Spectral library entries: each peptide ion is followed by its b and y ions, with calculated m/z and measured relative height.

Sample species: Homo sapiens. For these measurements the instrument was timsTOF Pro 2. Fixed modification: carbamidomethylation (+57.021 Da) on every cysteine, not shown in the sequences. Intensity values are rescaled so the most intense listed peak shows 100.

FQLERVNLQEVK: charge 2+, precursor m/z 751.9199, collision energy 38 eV
389.22=100 (b3)
1000.56=48 (b8)
1257.66=47 (b10)
773.43=35 (b6)
1128.62=26 (b9)
246.18=18 (y2)

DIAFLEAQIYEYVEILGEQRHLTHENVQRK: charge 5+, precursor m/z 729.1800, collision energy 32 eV
773.42=100 (y12++)
1164.59=100 (b10)
1321.18=95 (y21++)
773.43=93 (y6)
562.81=92 (y9++)
1239.65=87 (y20++)
447.22=83 (b4)
888.45=83 (b8)
1293.64=82 (b11)
689.35=78 (b6)
866.45=78 (y14++)
837.94=75 (y13++)
1044.06=74 (y17++)
760.39=64 (b7)
431.27=61 (y3)
1001.53=60 (b9)
910.49=57 (y7)
229.12=55 (b2)
560.31=51 (b5)
923.00=49 (y15++)
506.27=45 (y8++)
1011.53=45 (y8)
1377.72=42 (y22++)
644.38=34 (y5)
300.16=26 (b3)

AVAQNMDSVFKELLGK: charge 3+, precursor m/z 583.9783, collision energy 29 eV
790.41=100 (y14++)
690.86=77 (y12++)
510.81=57 (y9++)
568.32=44 (y10++)
430.30=34 (y4)
754.89=25 (y13++)
1135.64=22 (y10)
687.44=19 (y6)
834.51=18 (y7)
1020.61=14 (y9)
1380.72=6 (y12)

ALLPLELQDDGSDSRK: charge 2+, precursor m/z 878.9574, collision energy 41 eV
1007.44=100 (y9)
1249.57=78 (y11)
390.25=74 (y3)
298.21=66 (b3)
649.33=65 (y6)
1108.59=61 (b10)
993.56=59 (b9)
879.38=58 (y8)
395.27=57 (b4)
764.35=54 (y7)
637.39=51 (b6)
878.53=26 (b8)
1362.65=22 (y12)
1459.70=18 (y13)
1572.79=11 (y14)

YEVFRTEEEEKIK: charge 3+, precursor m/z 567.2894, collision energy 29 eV
704.38=100 (y11++)
768.90=67 (y12++)
654.84=47 (y10++)
777.38=28 (b12++)
293.11=23 (b2)
452.73=14 (y7++)
646.38=13 (y5)
527.75=12 (b8++)
392.18=12 (b3)
925.44=12 (b7)
517.33=10 (y4)
695.35=10 (b5)
1005.51=10 (y8)
581.31=9 (y9++)
904.46=8 (y7)
388.29=8 (y3)
775.42=7 (y6)
1054.48=6 (b8)
1183.53=6 (b9)
260.20=6 (y2)
1312.57=5 (b10)
796.40=3 (b6)

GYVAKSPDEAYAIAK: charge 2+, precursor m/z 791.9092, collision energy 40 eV
1064.53=100 (y10)
218.15=99 (y2)
606.32=85 (b6)
320.16=75 (b3)
519.29=70 (b5)
402.27=69 (y4)
1018.48=67 (b10)
977.49=63 (y9)
221.09=61 (b2)
1252.58=58 (b12)
391.20=57 (b4)
880.44=56 (y8)
1192.62=56 (y11)
565.33=50 (y5)
947.45=50 (b9)
331.23=48 (y3)
1263.66=41 (y12)
636.37=36 (y6)
1436.71=33 (b14)
1362.73=32 (y13)
765.41=27 (y7)
818.40=18 (b8)
1181.55=12 (b11)

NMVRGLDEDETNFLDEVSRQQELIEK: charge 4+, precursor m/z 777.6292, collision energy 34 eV
915.44=100 (b8)
793.92=80 (y13++)
565.81=61 (y9++)
737.38=57 (y12++)
615.35=50 (y10++)
580.26=50 (b10++)
759.42=44 (y6)
867.46=43 (y14++)
924.48=43 (y15++)
522.30=40 (y8++)
1097.04=38 (y18++)
679.87=37 (y11++)
515.73=36 (b9++)
687.80=36 (b12++)
671.37=34 (b6)
1030.46=33 (b9)
1039.52=32 (y17++)
887.48=31 (y7)
975.00=29 (y16++)
1159.50=25 (b10)
246.09=25 (b2)
1260.55=21 (b11)
786.39=21 (b7)

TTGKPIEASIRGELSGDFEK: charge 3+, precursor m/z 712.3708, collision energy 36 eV
874.45=100 (y16++)
825.92=56 (y15++)
799.43=53 (b16++)
443.24=53 (b9++)
704.86=40 (y13++)
423.22=40 (y3)
938.49=38 (y17++)
995.00=33 (b19++)
727.40=31 (b7)
967.00=31 (y18++)
856.94=31 (b17++)
276.16=30 (y2)
769.38=29 (y14++)
388.22=24 (b4)
795.39=22 (y7)
798.44=20 (b8)
1250.64=16 (y11)
1650.83=9 (y15)
981.45=9 (y9)
1137.55=8 (y10)
924.43=7 (y8)

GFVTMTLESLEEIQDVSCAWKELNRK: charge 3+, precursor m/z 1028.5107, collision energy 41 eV
405.21=100 (b4)
637.30=98 (b6)
1340.16=89 (y22++)
938.47=84 (y15++)
1390.68=81 (y23++)
659.38=81 (y5)
536.25=78 (b5)
1391.16=76 (b24++)
750.39=67 (b7)
817.41=66 (y13++)
1274.64=62 (y21++)
1224.12=53 (y20++)
1291.66=52 (y10)
1167.57=50 (y19++)
1103.05=43 (y18++)
1208.59=36 (b11)
879.43=34 (b8)
1390.73=32 (y11)
330.20=8 (y5++)

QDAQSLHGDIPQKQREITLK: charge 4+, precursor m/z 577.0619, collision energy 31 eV
763.44=100 (y13++)
508.32=72 (y8++)
315.13=70 (b3)
709.85=55 (b13++)
831.97=51 (y14++)
734.93=50 (y12++)
620.87=48 (y10++)
1023.52=30 (b18++)
887.53=29 (y7)
1015.63=26 (y8)
677.41=12 (y11++)

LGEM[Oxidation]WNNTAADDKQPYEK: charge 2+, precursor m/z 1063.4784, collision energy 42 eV
792.43=100 (y6)
907.45=70 (y7)
1022.48=64 (y8)
536.27=62 (y4)
300.16=53 (b3)
1219.50=51 (b11)
1093.52=46 (y9)
1265.60=45 (y11)
1164.55=37 (y10)

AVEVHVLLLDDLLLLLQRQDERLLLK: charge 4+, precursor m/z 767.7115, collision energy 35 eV
386.26=100 (y6++)
762.96=90 (y12++)
819.51=81 (y13++)
487.81=59 (b9++)
399.22=55 (b4)
1047.62=53 (y17++)
602.83=53 (b11++)
374.72=52 (b7++)
706.42=51 (y11++)
431.26=50 (b8++)
659.37=41 (b12++)
876.05=40 (y14++)
990.10=40 (y16++)
545.32=40 (b10++)
635.35=40 (b6)
300.16=38 (b3)
974.60=37 (b9)
715.92=34 (b13++)
861.52=34 (b8)
771.51=31 (y6)
536.28=30 (b5)
886.54=30 (y7)
1104.16=30 (y18++)
649.88=29 (y10++)
1217.24=25 (y20++)
1089.63=21 (b10)
1160.70=19 (y19++)
1317.74=18 (b12)
585.85=17 (y9++)
932.59=16 (y15++)
1204.66=16 (b11)
772.46=13 (b14++)
486.36=12 (y4)
748.44=9 (b7)
1149.17=8 (b20++)